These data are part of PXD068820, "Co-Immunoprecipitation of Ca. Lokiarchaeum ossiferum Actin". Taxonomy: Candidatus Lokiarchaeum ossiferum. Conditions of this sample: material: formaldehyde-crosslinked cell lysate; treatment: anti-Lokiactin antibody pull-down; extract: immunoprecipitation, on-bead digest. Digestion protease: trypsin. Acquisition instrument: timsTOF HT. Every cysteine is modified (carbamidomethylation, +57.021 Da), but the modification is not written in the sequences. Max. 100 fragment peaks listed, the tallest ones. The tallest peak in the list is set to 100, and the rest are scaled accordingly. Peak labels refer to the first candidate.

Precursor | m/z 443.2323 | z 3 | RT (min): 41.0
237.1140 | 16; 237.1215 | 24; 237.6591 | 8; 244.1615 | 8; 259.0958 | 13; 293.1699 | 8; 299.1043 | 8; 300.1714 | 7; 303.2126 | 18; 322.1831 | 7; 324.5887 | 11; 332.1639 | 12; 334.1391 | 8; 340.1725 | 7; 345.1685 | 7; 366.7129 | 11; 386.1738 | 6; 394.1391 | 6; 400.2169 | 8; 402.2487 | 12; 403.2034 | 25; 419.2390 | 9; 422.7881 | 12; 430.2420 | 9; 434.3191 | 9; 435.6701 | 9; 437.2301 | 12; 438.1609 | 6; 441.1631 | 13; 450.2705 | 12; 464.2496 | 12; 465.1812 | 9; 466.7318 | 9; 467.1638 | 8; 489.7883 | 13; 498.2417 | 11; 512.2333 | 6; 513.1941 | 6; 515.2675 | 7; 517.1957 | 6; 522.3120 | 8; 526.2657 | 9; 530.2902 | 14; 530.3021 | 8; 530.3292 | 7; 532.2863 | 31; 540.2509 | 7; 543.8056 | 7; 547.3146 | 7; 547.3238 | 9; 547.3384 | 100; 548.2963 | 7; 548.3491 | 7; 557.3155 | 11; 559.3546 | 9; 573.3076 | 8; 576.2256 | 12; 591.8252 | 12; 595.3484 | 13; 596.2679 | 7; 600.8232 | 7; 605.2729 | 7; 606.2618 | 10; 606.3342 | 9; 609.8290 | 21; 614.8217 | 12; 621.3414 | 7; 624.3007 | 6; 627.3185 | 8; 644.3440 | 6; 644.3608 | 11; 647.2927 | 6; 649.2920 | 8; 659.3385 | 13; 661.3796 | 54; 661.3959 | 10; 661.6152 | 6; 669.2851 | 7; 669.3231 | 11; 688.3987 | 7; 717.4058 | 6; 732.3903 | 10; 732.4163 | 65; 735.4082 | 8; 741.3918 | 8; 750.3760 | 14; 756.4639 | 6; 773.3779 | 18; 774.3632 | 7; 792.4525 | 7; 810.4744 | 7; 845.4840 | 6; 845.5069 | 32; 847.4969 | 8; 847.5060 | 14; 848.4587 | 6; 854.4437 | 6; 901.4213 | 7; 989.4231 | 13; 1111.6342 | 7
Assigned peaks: 303.2126 y2+, 547.3384 y4+, 661.3796 y5+, 732.4163 y6+, 366.7129 y6++, 845.5069 y7+, 532.2863 y9++, 596.2679 b5+, 530.3021 y4-NH3+, 644.3440 y5-NH3+, 334.1391 b3-H2O+, 465.1812 b4-H2O+, 649.2920 b6-H2O+, 237.1215 a2+, 437.2301 precursor-H2O+++, 332.1639 int. SML, 403.2034 int. SMLA
Likeliest peptide: TYSMLANPFRK
Estimated confidence: 99%
PTMs: none; Elemental formula: C60H94N16O16S; Theoretical neutral mass: 1326.6754 Da; Precursor error: -0.3 ppm; Source protein: Acetate--CoA ligase [ADP-forming] II subunit alpha (NEF87_004163, A0ABY6HWH2); Position in protein: 300-310; Order not fixed by the main ion series: T1-Y2, S3-M4, P8-F9, R10-K11